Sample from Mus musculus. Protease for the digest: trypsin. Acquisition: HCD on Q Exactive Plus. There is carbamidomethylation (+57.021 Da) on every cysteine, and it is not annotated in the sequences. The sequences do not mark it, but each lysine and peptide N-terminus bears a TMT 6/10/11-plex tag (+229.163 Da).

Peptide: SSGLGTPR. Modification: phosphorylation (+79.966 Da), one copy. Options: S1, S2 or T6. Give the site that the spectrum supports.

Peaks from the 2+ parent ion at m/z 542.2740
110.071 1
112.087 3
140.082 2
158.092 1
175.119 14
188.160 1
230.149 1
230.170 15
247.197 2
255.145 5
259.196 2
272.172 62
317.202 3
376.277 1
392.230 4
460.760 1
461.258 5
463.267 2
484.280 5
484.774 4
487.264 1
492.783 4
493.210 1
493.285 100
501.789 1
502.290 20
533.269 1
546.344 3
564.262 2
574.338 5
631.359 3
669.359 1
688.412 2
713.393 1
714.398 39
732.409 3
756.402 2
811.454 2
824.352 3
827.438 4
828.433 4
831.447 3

Ion(s) b3 at 461.258, b4 at 574.338 and b5 at 631.359: match for T6, no match for S2. Looking at b3 at 461.258, b4 at 574.338 and b5 at 631.359, the match is with T6, not with S1. The site of modification is T6; the peptide is SSGLGT[Phospho]PR.

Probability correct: 0.99
Peak annotations: imm R-NH3 (112.087), y1-NH3 (158.092), y1 (175.119), cleaved tag (230.170), y2-NH3 (255.145), y2 (272.172), b1 (317.202), b3 (461.258), parent-H3PO4(2+) (493.285), parent-H2O(2+) (533.269), a4 (546.344), b4 (574.338), b5 (631.359), b6-H3PO4 (714.398), b7-H3PO4 (811.454)